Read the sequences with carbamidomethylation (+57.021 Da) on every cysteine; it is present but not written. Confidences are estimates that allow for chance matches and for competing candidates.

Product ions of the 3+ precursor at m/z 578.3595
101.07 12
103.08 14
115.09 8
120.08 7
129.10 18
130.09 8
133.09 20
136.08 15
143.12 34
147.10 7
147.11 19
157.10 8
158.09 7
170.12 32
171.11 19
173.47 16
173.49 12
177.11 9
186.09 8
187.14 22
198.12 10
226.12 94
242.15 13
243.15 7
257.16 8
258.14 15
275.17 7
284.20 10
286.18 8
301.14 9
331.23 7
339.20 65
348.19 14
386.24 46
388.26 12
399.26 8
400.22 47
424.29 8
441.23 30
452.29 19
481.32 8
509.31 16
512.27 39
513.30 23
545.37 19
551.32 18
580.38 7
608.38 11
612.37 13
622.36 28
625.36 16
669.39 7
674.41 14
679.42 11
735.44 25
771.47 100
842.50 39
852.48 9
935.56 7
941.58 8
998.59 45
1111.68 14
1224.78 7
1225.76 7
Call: GLIPQLIGVAPEK[hydroxyisobutyryl]AIK
Reliability: more likely than not, 75%
Other possibilities: GLLPQLLGVAPEK[hydroxyisobutyryl]AIK, less likely, 10%
Observed mass: 1732.057 Da
Interpreted peaks for the leading candidate:
101.07 12 imm. Q
103.08 14 unknown
115.09 8 unknown
120.08 7 unknown
129.10 18 y(1)-H2O
130.09 8 y(1)-NH3
133.09 20 unknown
136.08 15 unknown
143.12 34 a(2)
147.10 7 unknown
147.11 19 y(1)
157.10 8 unknown
158.09 7 unknown
170.12 32 unknown
171.11 19 b(2)
173.47 16 unknown
173.49 12 unknown
177.11 9 unknown
186.09 8 unknown
187.14 22 unknown
198.12 10 unknown
226.12 94 unknown
242.15 13 unknown
243.15 7 unknown
257.16 8 unknown
258.14 15 unknown
275.17 7 unknown
284.20 10 b(3)
286.18 8 unknown
301.14 9 unknown
331.23 7 y(3)
339.20 65 int(IPQ)
348.19 14 unknown
386.24 46 y(6)^2+
388.26 12 unknown
399.26 8 int(K[hydroxyisobutyryl]AI)
400.22 47 unknown
424.29 8 unknown
441.23 30 int(PEK[hydroxyisobutyryl])
452.29 19 int(LIPQ)
481.32 8 a(5)
509.31 16 b(5)
512.27 39 int(APEK[hydroxyisobutyryl])
513.30 23 unknown
545.37 19 y(4)
551.32 18 unknown
580.38 7 unknown
608.38 11 int(PQLIGV)
612.37 13 unknown
622.36 28 unknown
625.36 16 int(PEK[hydroxyisobutyryl]AI)
669.39 7 unknown
674.41 14 y(5)
679.42 11 unknown
735.44 25 unknown
771.47 100 y(6)
842.50 39 y(7)
852.48 9 unknown
935.56 7 unknown
941.58 8 y(8)
998.59 45 y(9)
1111.68 14 y(10)
1224.78 7 unknown
1225.76 7 unknown

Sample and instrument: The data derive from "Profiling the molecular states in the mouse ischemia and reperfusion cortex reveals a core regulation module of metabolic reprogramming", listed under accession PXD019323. The material is from Mus musculus. The protease used was trypsin. Acquisition details: instrument Q Exactive Plus, fragmentation HCD.